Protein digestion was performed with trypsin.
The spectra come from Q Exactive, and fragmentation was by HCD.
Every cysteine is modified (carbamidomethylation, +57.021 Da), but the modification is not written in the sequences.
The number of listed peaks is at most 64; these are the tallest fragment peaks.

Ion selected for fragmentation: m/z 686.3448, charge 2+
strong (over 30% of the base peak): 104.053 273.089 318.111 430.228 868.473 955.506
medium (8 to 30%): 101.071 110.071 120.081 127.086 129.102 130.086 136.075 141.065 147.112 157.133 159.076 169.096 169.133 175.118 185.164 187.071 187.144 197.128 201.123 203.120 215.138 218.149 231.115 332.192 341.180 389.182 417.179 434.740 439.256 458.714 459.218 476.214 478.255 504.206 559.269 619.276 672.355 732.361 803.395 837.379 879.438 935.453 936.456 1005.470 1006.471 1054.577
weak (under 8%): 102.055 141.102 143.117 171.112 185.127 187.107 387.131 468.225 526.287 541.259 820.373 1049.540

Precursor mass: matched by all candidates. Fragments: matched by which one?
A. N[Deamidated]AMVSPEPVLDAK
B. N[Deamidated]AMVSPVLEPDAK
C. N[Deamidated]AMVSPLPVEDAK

Answer: B
Count of matched b and y ions: 11 for A, 14 for B and 11 for C.

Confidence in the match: firm, 98%
Ions assigned:
imm E 102.06
imm M 104.05
y1-H2O 129.10
y1-NH3 130.09
y1 147.11
a2 159.08
internal-VS-H2O 169.10
internal-PV-CO 169.13
b2 187.07
internal-VS 187.11
internal-PV 197.13
y2-NH3 201.12
internal-MV-CO 203.12
y2 218.15
internal-MV 231.12
b3 318.11
a4 389.18
b4 417.18
y4 430.23
y8++ 434.74
internal-PVLE 439.26
a5 476.21
y9++ 478.26
b5 504.21
y5-H2O 541.26
y5 559.27
y6 672.36
y8 868.47
y9 955.51
y10 1054.58